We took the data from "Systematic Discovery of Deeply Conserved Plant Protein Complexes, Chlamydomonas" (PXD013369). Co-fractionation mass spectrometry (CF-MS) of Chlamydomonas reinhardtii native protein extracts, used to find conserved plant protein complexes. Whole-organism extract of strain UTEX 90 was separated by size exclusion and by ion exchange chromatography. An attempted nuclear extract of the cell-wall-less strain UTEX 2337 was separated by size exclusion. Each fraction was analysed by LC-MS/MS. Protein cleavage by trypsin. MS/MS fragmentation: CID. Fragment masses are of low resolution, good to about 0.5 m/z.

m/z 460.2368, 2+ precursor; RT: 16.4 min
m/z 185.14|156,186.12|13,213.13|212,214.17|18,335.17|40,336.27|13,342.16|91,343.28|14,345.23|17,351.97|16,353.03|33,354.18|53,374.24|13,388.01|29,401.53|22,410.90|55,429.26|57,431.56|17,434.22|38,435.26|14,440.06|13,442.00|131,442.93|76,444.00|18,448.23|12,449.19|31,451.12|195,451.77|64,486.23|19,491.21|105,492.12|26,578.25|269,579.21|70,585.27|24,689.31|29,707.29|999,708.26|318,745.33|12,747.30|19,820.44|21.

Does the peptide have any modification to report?
Yes, this peptide has carbamidomethylation on C7.

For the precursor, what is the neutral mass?
918.459 Da, from (m/z − 1.00728) × 2.

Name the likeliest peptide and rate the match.
1. VIESGVC[Carbamidomethyl]R 99%

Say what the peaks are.
185.14 a2, 213.13 b2, 335.17 y2, 342.16 b3, 354.18 y6^2+, 410.90 y7^2+, 429.26 b4, 434.22 y3, 435.26 y3 iso1, 451.12 precursor-H2O^2+, 486.23 b5, 491.21 y4, 492.12 y4 iso1, 578.25 y5, 579.21 y5 iso1, 585.27 b6, 689.31 y6-H2O, 707.29 y6, 708.26 y6 iso1, 745.33 b7, 820.44 y7

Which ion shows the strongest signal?
The ion observed at m/z 707.29 is y6. It represents the last 6 residues (ESGVCR), charge 1+.

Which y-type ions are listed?
y2, y3, y4, y5, y6 and y7.

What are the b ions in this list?
b2, b3, b4, b5, b6 and b7.